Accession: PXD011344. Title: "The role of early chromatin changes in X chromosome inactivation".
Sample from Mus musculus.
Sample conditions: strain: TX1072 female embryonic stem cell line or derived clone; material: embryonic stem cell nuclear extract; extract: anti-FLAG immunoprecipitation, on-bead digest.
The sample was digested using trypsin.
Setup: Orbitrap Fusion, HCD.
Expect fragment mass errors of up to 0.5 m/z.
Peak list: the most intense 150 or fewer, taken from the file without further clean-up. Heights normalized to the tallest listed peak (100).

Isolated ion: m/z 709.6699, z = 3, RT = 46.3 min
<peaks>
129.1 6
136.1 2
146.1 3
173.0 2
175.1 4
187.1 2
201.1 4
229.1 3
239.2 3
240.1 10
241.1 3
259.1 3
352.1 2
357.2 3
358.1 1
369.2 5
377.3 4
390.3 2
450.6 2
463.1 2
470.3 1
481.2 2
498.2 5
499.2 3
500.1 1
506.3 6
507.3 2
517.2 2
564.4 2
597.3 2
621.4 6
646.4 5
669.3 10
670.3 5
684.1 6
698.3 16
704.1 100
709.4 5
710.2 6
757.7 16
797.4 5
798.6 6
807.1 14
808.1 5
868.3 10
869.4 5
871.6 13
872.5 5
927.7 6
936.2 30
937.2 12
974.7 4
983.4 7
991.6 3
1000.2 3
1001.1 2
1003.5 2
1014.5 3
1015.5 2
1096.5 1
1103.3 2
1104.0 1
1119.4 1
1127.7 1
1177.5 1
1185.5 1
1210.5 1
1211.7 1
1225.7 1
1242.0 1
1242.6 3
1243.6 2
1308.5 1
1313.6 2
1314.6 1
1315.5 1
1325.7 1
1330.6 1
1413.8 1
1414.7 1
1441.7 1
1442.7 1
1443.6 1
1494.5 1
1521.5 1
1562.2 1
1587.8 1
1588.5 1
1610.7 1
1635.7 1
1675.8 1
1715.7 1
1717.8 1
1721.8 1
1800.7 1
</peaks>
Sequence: QQEEVFRNLDAQYEMAR
Conf.: 0.99
Alternative assignments: none close
Theoretical neutral mass: 2125.9851 Da; Precursor mass error: +1.3 ppm; Share of listed intensity explained: 68%; Bonds covered: 14 of 16; Precursor neutral mass: 2125.988 Da; Order taken from the database: N8-L9, M15-A16
Labelled peaks: 704.1 p-H2O^3, 936.2 y15^2, 757.7 y12^2, 807.1 y13^2, 871.6 y14^2, 240.1 b2-NH3, 669.3 y5, 868.3 y7, 983.4 y8, 684.1 y11^2, 506.3 y4, 621.4 b10-H2O^2, 129.1 b2^2, 869.4 y7 isotope, 670.3 y5 isotope, 369.2 b3-NH3, 797.4 y6, 498.2 b4-NH3, 175.1 y1, 377.3 y3, 1000.2 y16^2, 1014.5 b8-NH3, 239.2 b2-H2O, 1242.6 b10-NH3, 136.1 imm. Y, 1015.5 b8-NH3 isotope, 1243.6 b10-NH3 isotope, 1210.5 y10